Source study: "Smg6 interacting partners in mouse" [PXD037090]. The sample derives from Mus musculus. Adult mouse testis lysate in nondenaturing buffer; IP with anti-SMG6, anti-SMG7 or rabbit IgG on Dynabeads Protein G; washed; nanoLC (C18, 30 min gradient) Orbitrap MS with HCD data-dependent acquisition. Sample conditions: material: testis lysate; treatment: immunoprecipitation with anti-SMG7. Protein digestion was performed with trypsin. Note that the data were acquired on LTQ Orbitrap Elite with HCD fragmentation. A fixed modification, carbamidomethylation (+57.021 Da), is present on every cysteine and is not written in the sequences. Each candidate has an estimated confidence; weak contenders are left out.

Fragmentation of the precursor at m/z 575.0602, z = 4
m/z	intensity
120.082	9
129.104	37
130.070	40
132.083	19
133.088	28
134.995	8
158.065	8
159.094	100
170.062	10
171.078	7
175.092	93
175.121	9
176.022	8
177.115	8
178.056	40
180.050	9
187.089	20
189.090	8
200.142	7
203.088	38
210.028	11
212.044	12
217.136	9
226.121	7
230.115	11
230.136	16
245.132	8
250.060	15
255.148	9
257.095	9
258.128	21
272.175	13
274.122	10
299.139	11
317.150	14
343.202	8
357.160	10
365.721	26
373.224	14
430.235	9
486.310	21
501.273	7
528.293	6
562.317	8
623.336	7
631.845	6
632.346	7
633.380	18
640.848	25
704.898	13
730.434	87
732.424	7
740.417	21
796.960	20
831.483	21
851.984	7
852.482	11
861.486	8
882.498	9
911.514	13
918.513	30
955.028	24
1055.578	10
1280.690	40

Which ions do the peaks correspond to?
  175.121 y1+ +R
  272.175 y2+ +P
  373.224 y3+ +T
  486.310 y4+ +L
  633.380 y5+ +F
  730.434 y6+ +P
  365.721 y6++
  831.483 y7+ +T
  918.513 y8+ +S
  1055.578 y9+ +H
  528.293 y9++
  1280.690 y11+ +PQ
  640.848 y11++
  704.898 y12++ +K
  740.417 y13++ +A
  796.960 y14++ +L
  911.514 y16++ +TQ
  955.028 y17++ +S
  203.088 b2+ +MA
  255.148 y2-NH3+
  631.845 y11-H2O++
  851.984 y15-H2O++
  852.482 y15-NH3++
  175.092 a2+
  171.078 int ST-H2O
  189.090 int ST
  200.142 int AK
  217.136 int PF-CO
  226.121 int PQ
  230.115 int TQ
  245.132 int PF
  258.128 int AW
  274.122 int WS
  299.139 int STQ-H2O
  317.150 int STQ
  343.202 int TQL
  430.235 int STQL
  120.082 imm F
  159.094 imm W
  632.346 y11-H2O++ 13C

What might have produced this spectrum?
MAWSTQLAKPQHSTPFLTPR
Estimated confidence: very likely